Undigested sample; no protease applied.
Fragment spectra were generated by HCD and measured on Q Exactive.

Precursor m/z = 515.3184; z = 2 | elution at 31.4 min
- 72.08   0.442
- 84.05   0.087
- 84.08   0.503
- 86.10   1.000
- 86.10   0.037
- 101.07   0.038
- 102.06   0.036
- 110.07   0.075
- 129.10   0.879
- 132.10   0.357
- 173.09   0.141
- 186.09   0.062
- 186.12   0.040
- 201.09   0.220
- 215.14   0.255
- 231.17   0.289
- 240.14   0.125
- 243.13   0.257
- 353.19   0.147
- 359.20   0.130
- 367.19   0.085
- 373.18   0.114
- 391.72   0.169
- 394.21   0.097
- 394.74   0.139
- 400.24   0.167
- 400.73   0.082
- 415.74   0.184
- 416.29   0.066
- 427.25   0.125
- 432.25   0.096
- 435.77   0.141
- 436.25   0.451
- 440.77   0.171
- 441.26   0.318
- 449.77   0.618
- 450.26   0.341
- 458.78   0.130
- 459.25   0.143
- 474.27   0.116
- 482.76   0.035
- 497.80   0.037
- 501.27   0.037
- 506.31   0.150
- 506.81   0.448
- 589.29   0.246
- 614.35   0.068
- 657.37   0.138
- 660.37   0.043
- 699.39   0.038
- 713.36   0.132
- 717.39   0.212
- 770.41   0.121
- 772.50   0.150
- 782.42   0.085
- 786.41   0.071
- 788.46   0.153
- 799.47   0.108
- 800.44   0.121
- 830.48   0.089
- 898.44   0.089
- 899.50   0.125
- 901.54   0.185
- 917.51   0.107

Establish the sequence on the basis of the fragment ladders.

The precursor sits at m/z 515.3184 with charge 2+, so the neutral mass is 1028.622 Da.

y series | from C-terminus | start H2O + H+ (19.018):
y1 132.10: +113.08 = L/I
y2 231.17: +99.07 = V
y4 416.29: +185.12 = perhaps G + K (order unknown)
y ion 772.50: +356.21 = a gap of unknown composition
y ion 901.54: +129.04 = E
From the end of the y ladder to the whole peptide (MH+): 128.09 = K

In the b series, reading runs from the N-terminus and begins at a proton (1.007):
b ion 373.18: +372.17 = a gap consistent with W + W
b ion 501.27: +128.09 = K
b ion 614.35: +113.08 = L/I
b ion 799.47: +185.12 = perhaps G + K (order unknown)
Taking water and the last b ion from MH+ leaves 212.15 = perhaps L/I + V (order unknown)

Between the cleavages of b 373.18 and y 772.50, by the precursor mass: 115.04 = D

Result: KEDKL<185.12>VL, incomplete where a mass is shown. Read L as L or I.

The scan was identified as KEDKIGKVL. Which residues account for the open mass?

The gap of 185.12 is GK, calculated 185.116.
Calculated mass 1028.623 Da; observed 1028.622 Da.

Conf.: 98%
Labelled peaks:
  86.10 immonium L/I
  449.77 b8++
  84.08 immonium K-NH3
  506.81 precursor-NH3++
  72.08 immonium V
  132.10 y1
  441.26 b8-NH3++
  231.17 y2
  901.54 y8
  440.77 b8-H2O++
  391.72 b7-NH3++
  400.24 b7++
  772.50 y7
  506.31 precursor-H2O++
  240.14 b2-H2O
  373.18 b3
  799.47 b7
  84.05 immonium E-H2O
  614.35 b5
  416.29 y4
  186.12 internal GK
  501.27 b4
  102.06 immonium E
Likely also present: AEIKDGERL, 2+, precursor 515.78. Ions: b2 201.09, y4 474.27, y5 589.29, y6 717.39, y7 830.48